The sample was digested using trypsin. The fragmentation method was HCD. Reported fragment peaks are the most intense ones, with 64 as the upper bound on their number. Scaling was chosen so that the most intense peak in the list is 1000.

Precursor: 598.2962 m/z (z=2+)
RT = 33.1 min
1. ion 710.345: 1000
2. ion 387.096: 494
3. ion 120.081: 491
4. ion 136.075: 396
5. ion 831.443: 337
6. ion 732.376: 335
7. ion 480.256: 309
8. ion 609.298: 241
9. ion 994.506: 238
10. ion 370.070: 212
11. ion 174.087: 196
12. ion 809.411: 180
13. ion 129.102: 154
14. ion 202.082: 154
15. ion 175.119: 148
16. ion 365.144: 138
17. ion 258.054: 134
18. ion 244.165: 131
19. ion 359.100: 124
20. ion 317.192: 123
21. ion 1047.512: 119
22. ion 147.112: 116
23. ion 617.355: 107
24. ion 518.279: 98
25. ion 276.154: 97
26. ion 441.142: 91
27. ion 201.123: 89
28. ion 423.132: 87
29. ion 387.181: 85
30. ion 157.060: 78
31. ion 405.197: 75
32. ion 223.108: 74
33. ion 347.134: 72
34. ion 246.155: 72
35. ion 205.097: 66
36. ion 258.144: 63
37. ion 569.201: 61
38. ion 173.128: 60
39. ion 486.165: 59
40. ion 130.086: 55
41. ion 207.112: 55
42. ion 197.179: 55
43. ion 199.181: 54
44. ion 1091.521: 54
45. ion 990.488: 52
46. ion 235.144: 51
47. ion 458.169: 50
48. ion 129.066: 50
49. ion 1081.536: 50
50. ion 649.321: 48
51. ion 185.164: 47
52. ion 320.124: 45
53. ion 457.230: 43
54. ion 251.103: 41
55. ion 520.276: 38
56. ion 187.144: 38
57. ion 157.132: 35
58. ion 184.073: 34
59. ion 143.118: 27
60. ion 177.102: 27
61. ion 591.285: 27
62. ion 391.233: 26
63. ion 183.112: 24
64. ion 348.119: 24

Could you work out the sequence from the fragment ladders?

Precursor at m/z 598.2962 and 2+, hence neutral mass 1194.578 Da.

y ions read from the C-terminal end; the starting point is water plus a proton (19.018):
y1 147.112: +128.094 = K
y2 276.154: +129.042 = E
y3 405.197: +129.043 = E
y4 518.279: +113.082 = L/I
y5 617.355: +99.076 = V
y6 732.376: +115.021 = D
y7 831.443: +99.067 = V
y8 994.506: +163.063 = Y
y9 1081.536: +87.030 = S
From the end of the y ladder to the whole peptide (MH+): 114.05 = N

b ladder as read from the N-terminus, with a proton (1.007) as the base:
b2 202.082: +201.075 = possibly N + S (order not shown)
b3 365.144: +163.062 = Y

The peptide comes out as NSYVDVLEEK, calculated mass 1194.577 Da. The mass differences alone cannot distinguish L from I.

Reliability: 99%
Peaks accounted for: Y immonium = 136.075, y7 = 831.443, y6 = 732.376, y8 = 994.506, a2 = 174.087, y1-H2O = 129.102, b2 = 202.082, b3 = 365.144, y1 = 147.112, y5 = 617.355, y4 = 518.279, y2 = 276.154, y3 = 405.197, b3-H2O = 347.134, y2-H2O = 258.144, y1-NH3 = 130.086, y9 = 1081.536, internal-DVLE = 457.230, b2-H2O = 184.073, b3-NH3 = 348.119
Apparently also in the isolation window: FGGGNLEEFPK, charge 2, m/z 597.79; its peaks: b2 = 205.097, y2 = 244.165, y3 = 391.233, y4 = 520.276, y5 = 649.321, y9 = 990.488, y10 = 1047.512